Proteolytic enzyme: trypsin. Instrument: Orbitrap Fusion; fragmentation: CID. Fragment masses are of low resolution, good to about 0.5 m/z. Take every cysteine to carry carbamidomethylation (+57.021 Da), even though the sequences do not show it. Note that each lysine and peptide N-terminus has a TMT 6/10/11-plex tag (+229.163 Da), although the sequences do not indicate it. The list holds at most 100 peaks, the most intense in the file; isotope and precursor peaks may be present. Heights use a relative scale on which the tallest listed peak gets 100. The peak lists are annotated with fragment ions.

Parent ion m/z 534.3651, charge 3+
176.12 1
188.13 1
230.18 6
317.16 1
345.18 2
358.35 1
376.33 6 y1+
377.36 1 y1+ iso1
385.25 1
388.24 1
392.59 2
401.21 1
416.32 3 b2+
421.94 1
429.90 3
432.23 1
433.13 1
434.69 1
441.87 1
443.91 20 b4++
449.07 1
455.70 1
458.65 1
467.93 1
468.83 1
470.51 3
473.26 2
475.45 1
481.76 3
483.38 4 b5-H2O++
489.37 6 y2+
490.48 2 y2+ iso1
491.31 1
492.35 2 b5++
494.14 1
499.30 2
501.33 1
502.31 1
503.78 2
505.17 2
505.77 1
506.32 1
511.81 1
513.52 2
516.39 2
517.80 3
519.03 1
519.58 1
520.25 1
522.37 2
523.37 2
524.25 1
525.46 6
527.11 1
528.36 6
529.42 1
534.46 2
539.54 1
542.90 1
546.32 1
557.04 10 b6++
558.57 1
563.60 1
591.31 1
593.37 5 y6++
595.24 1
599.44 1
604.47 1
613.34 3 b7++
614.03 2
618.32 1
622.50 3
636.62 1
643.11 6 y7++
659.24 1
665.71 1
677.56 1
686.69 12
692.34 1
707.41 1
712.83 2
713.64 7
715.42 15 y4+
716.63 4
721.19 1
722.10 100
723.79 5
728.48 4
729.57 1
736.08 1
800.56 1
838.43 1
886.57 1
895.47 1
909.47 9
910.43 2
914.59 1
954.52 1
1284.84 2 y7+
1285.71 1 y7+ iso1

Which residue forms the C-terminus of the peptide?
K (lysine).

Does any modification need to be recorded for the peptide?
The answer is no.

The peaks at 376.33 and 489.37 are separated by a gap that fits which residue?
The match is leucine or isoleucine (L/I): gap 113.04, residue mass 113.08.

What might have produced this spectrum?
SVLKPEIK
Confidence: 99%

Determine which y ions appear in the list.
y1, y2, y4, y6 and y7.

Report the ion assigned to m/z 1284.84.
The signal at m/z 1284.84 is annotated y7+: the last 7 residues (VLKPEIK), charge 1+.

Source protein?
Aerobic glycerol-3-phosphate dehydrogenase (glpD, P13035), residues 129 to 136.

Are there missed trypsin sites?
There are none.